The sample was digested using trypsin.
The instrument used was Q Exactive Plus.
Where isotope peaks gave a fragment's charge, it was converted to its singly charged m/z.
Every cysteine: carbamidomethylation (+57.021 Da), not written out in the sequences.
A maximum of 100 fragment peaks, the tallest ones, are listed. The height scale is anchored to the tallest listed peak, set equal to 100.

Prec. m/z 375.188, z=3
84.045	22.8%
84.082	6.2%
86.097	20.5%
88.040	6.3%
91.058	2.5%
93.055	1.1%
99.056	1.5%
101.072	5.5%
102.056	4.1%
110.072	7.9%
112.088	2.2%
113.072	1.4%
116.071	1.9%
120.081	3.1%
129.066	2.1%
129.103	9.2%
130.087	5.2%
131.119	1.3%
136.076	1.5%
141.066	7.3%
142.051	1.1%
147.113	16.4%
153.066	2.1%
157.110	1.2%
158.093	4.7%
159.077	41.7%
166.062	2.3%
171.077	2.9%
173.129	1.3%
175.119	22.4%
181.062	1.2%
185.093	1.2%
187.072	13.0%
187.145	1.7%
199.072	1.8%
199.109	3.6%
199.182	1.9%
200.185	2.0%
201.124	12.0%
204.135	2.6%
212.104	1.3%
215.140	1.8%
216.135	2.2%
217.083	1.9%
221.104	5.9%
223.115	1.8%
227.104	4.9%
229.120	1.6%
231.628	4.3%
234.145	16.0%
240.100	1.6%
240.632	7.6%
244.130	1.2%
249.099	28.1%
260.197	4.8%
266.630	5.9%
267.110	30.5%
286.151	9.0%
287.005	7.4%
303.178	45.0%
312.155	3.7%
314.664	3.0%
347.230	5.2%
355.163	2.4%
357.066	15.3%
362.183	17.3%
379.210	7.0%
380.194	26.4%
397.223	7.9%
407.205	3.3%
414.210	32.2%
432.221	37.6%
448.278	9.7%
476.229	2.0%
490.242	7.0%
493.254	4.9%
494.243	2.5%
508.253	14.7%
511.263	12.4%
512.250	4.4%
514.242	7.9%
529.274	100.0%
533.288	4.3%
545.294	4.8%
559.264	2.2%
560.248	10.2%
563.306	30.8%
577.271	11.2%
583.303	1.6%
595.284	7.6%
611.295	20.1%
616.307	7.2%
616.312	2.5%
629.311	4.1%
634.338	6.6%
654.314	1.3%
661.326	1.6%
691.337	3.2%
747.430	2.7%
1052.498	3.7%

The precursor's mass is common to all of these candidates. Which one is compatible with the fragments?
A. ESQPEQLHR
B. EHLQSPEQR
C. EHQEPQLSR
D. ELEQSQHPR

B, which is EHLQSPEQR. Matches (b and y ions) = 2 for A, 9 for B, 2 for C and 1 for D.

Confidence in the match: 0.99
Labelled peaks: 84.05 (immonium E-H2O) | 86.10 (immonium L/I) | 101.07 (immonium Q) | 102.06 (a1) | 110.07 (immonium H) | 112.09 (immonium R-NH3) | 157.11 (y1-H2O) | 158.09 (y1-NH3) | 175.12 (y1) | 185.09 (internal-SP) | 199.11 (internal-PE-CO) | 227.10 (internal-PE) | 249.10 (b2-H2O) | 267.11 (b2) | 286.15 (y2-NH3) | 303.18 (y2) | 355.16 (internal-PEQ) | 362.18 (b3-H2O) | 379.21 (internal-HLQ) | 380.19 (b3) | 414.21 (y3-H2O) | 432.22 (y3) | 490.24 (b4-H2O) | 508.25 (b4) | 511.26 (y4-H2O) | 512.25 (y4-NH3) | 529.27 (y4) | 577.27 (b5-H2O) | 595.28 (b5) | 616.31 (y5)